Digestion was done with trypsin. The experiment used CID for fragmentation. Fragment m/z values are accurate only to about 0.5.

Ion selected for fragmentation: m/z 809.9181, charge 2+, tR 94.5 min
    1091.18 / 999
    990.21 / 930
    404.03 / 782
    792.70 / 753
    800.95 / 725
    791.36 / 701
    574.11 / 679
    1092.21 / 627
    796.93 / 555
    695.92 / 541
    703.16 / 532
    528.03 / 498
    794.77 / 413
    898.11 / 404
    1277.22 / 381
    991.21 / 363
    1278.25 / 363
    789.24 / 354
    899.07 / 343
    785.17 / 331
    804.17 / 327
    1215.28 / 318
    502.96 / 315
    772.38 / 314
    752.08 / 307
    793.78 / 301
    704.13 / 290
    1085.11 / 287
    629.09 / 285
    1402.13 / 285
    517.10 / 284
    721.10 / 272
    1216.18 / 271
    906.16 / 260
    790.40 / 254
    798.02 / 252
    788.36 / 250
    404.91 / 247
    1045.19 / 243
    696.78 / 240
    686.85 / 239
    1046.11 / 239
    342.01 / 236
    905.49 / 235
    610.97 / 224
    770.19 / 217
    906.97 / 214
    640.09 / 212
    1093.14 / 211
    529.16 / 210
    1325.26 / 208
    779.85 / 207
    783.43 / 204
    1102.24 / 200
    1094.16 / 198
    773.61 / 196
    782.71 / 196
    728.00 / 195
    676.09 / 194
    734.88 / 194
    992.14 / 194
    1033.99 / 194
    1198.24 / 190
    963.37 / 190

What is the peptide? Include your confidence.
LDIWTWTEGLWAK [99%]

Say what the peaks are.
* 342.01 = b(3)
* 404.03 = y(3)
* 404.91 = y(3) iso1
* 517.10 = y(4)
* 528.03 = b(4)
* 529.16 = b(4) iso1
* 574.11 = y(5)
* 629.09 = b(5)
* 695.92 = y(11)^2
* 703.16 = y(6)
* 704.13 = y(6) iso1
* 800.95 = precursor-H2O^2
* 804.17 = y(7)
* 990.21 = y(8)
* 991.21 = y(8) iso1
* 1045.19 = b(8)
* 1091.18 = y(9)
* 1092.21 = y(9) iso1
* 1102.24 = b(9)
* 1215.28 = b(10)
* 1216.18 = b(10) iso1
* 1277.22 = y(10)
* 1278.25 = y(10) iso1

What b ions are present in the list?
b3, b4, b5, b8, b9 and b10.

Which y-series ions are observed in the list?
y3, y4, y5, y6, y7, y8, y9, y10 and y11.

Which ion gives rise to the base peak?
The m/z 1091.18 peak is y(9), meaning the last 9 residues (TWTEGLWAK), charge 1+.